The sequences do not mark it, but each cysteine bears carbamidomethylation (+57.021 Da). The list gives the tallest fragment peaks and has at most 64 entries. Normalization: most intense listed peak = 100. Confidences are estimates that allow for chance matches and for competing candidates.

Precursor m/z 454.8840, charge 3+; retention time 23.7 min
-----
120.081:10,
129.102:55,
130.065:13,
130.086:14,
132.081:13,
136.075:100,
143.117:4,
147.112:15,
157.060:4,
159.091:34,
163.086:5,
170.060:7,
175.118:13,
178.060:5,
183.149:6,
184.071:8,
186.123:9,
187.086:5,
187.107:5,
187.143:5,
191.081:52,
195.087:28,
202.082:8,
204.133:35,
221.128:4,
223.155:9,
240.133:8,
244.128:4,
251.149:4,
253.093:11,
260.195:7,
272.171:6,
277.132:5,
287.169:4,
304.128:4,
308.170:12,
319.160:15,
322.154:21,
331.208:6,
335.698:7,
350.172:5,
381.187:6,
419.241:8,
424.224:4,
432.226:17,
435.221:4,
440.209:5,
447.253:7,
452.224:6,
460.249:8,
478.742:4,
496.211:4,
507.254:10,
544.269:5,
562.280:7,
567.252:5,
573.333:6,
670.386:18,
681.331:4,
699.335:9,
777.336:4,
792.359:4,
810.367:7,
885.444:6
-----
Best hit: YWGSGLHDKN[+0.9840]GK, very high, 99%
Molecular formula: C61H87N17O19
Error: -4.6 ppm
Explained intensity: 53%
Backbone bonds with an ion: 9 of 11
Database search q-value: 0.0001
Observed mass: 1361.630 Da
Labelled peaks: 129.10 y1-H2O, 130.09 y1-NH3, 136.08 Imm-Y, 147.11 y1, 159.09 Imm-W, 184.07 int(GSG-H2O), 186.12 y2-H2O, 187.11 y2-NH3, 202.08 int(GSG), 204.13 y2, 308.17 int(GLH), 319.16 y3, 322.15 a2, 350.17 y6(2+), 381.19 int(HDK), 435.22 y8(2+), 447.25 y4, 478.74 y9(2+), 496.21 int(HDKN[+0.9840]), 507.25 y10(2+), 544.27 y5-H2O, 562.28 y5, 681.33 y6-H2O, 699.34 y6

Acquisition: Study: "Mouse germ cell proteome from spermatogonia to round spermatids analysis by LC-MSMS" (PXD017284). The sample is from Mus musculus. Conditions of this sample: material: male germ cells; fraction: fraction 2. Protease: trypsin. Run on Q Exactive HF, fragmented with HCD.